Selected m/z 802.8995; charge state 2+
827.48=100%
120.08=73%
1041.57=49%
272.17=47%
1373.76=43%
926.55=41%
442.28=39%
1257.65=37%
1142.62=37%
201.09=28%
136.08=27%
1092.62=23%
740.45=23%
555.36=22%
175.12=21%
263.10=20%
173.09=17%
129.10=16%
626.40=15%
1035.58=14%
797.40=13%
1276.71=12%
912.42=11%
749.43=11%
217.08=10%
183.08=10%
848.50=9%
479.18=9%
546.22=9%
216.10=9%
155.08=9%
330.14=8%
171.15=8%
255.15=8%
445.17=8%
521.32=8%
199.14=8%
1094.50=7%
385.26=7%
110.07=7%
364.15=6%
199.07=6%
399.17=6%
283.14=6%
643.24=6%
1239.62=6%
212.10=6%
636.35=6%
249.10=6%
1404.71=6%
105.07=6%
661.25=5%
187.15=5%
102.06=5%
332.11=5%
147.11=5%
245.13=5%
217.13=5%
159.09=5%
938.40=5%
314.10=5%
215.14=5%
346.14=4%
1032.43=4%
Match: EAFDTDVSNALGLPR, 0.99
Modifications: none
Formula: C69H109N19O25
Theoretical neutral mass: 1603.7842 Da
Matched intensity: 68%
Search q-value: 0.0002
Protein: Flagellar attachment zone protein 1 conserved domain-containing protein (1F7.250, Q586D0)
Protein positions: 283-297
Species: Trypanosoma brucei
Observed mass: 1603.784 Da
Order not shown by the fragments: E1-A2
Fragment ions: {"y1": 175.12, "y2": 272.17, "y3": 385.26, "y4": 442.28, "y5": 555.36, "y6": 626.40, "y7": 740.45, "y8": 827.48, "y9": 926.55, "y10": 1041.57, "y11": 1142.62, "y12": 1257.65, "y13": 1404.71, "b2": 201.09, "y2-NH3": 255.15, "b2-H2O": 183.08, "b3-H2O": 330.14, "b4-H2O": 445.17, "b5-H2O": 546.22, "b6-H2O": 661.25, "b10-H2O": 1032.43, "a1": 102.06, "a2": 173.09, "DT-H2O internal": 199.07, "DT internal": 217.08, "FD internal": 263.10, "DTD-H2O internal": 314.10, "DTD internal": 332.11, "FDT internal": 364.15, "FDTD internal": 479.18, "imm F": 120.08}

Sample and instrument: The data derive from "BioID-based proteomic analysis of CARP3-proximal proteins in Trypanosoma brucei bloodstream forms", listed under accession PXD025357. Source organism: Trypanosoma brucei. Experimental condition: material: cells; time: bloodstream form. Digest: trypsin. The measurements were made on Q Exactive. Peaks come from MaxQuant's processed lists, in which most multiply charged fragments are given as 1+.